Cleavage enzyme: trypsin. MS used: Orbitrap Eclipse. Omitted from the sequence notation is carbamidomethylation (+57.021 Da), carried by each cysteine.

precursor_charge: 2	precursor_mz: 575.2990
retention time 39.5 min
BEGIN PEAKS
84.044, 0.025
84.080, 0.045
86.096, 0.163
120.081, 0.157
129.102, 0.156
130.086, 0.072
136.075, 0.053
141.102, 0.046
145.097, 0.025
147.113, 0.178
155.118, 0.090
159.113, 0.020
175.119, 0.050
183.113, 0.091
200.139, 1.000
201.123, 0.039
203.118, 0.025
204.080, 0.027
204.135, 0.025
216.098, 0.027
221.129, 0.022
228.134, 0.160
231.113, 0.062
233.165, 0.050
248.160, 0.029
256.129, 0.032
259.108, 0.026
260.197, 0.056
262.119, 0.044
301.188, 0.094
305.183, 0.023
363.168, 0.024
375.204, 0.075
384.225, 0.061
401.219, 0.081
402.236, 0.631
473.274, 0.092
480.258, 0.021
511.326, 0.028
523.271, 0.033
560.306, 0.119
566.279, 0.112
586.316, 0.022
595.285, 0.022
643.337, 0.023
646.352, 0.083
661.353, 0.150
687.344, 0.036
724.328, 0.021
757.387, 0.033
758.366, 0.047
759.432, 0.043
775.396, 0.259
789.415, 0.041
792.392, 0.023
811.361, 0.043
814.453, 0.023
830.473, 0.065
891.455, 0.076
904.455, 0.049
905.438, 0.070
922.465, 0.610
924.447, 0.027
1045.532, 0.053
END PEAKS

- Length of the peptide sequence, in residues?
  Residues: 11.

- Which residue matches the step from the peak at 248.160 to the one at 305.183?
  The match is glycine (G): gap 57.023, residue mass 57.021.

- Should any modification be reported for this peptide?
  No, none.

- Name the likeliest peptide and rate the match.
  - NIFNTSAPGTK	0.99

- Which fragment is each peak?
  147.113 y1; 248.160 y2; 305.183 y3; 402.236 y4; 473.274 y5; 560.306 y6; 661.353 y7; 775.396 y8; 922.465 y9; 228.134 b2; 375.204 b3; 129.102 y1-H2O; 130.086 y1-NH3; 384.225 y4-H2O; 643.337 y7-H2O; 757.387 y8-H2O; 758.366 y8-NH3; 904.455 y9-H2O; 905.438 y9-NH3; 200.139 a2; 216.098 internal NT; 256.129 internal SAP; 262.119 internal FN; 363.168 internal FNT; 84.080 imm K-NH3; 86.096 imm L/I; 120.081 imm F